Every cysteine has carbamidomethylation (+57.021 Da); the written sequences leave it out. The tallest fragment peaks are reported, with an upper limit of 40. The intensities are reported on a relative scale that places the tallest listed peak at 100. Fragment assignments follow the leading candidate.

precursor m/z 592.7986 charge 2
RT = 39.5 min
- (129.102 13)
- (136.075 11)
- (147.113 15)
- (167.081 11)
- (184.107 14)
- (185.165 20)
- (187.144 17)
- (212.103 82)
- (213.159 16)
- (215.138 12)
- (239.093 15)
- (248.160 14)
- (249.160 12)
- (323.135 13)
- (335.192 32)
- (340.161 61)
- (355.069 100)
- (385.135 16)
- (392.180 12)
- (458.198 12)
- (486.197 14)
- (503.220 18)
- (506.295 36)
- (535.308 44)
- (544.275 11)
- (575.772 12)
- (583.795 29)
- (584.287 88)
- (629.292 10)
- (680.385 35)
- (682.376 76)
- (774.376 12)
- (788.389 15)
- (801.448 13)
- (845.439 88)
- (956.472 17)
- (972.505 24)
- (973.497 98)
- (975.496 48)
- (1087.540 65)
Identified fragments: 129.102 is y1-H2O | 136.075 is immonium Y | 147.113 is y1 | 184.107 is a2 | 212.103 is b2 | 248.160 is y2 | 323.135 is b3-NH3 | 335.192 is y3 | 340.161 is b3 | 486.197 is b4-NH3 | 503.220 is b4 | 535.308 is y5 | 544.275 is y9^2 | 583.795 is prec-H2O^2 | 584.287 is prec-NH3^2 | 682.376 is y6 | 845.439 is y7 | 956.472 is y8-NH3 | 973.497 is y8 | 1087.540 is y9
Assignment: PNQYFSLSTK (99%)
Formula: C54H81N13O17 | Residues the ladder does not order: S6-L7

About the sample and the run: Sample organism: Homo sapiens. Method used for fragmentation: HCD.